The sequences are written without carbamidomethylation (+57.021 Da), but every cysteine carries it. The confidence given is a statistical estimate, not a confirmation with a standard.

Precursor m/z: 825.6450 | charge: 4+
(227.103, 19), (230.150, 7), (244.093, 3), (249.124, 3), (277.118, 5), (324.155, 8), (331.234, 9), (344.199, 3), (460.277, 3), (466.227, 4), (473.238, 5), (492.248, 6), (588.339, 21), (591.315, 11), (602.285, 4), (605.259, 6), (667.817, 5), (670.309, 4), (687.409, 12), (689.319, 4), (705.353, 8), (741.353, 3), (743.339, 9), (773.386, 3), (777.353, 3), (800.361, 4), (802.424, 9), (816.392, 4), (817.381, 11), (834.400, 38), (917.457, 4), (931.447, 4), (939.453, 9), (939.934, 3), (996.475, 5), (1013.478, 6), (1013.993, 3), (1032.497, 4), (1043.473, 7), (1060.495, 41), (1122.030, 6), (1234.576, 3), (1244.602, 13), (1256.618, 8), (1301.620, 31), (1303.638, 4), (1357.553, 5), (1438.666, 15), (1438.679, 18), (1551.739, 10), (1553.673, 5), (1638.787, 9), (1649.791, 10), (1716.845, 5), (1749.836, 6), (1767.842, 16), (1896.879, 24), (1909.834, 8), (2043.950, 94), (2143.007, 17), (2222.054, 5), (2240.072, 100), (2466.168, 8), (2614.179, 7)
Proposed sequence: TKFDVNEPEPVFEESLHGPTEDDVGAELAK - 99%
Chemical formula: C145H219N35O53
Calculated monoisotopic mass: 3298.5517 Da
Mass error: -0.3 ppm
Annotated peaks:
- 331.234: y3
- 460.277: y4
- 588.339: y6
- 687.409: y7
- 802.424: y8
- 917.457: y9
- 1244.602: y12
- 1301.620: y13
- 1438.679: y14
- 1638.787: y16
- 1767.842: y17
- 1896.879: y18
- 2043.950: y19
- 2143.007: y20
- 2240.072: y21
- 2466.168: y23
- 230.150: b2
- 492.248: b4
- 591.315: b5
- 705.353: b6
- 834.400: b7
- 931.447: b8
- 466.227: b8^2+
- 1060.495: b9
- 1256.618: b11
- 1749.836: y17-H2O
- 939.934: y18-H2O^2+
- 1013.478: y19-H2O^2+
- 2222.054: y21-H2O
- 816.392: b7-H2O
- 817.381: b7-NH3
- 1043.473: b9-NH3
- 1032.497: a9
- 227.103: EP internal
- 244.093: NE internal
- 249.124: FE-CO internal
- 277.118: FE internal
- 324.155: PEP internal
- 344.199: PVF internal
- 473.238: EPVF internal
- 602.285: PVFEE internal
- 689.319: PVFEES internal

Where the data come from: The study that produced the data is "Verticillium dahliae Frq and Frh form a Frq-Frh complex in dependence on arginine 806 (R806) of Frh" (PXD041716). Species: Verticillium dahliae JR2. The sample: strain: JR2; material: mycelium; medium: simulated xylem medium; time: 2 days; extract: GFP pull-down eluate. Proteins were proteolysed with trypsin. The instrument was Q Exactive HF. These are deconvoluted peaks, so an ion of higher charge, the precursor included, can appear at its 1+ m/z.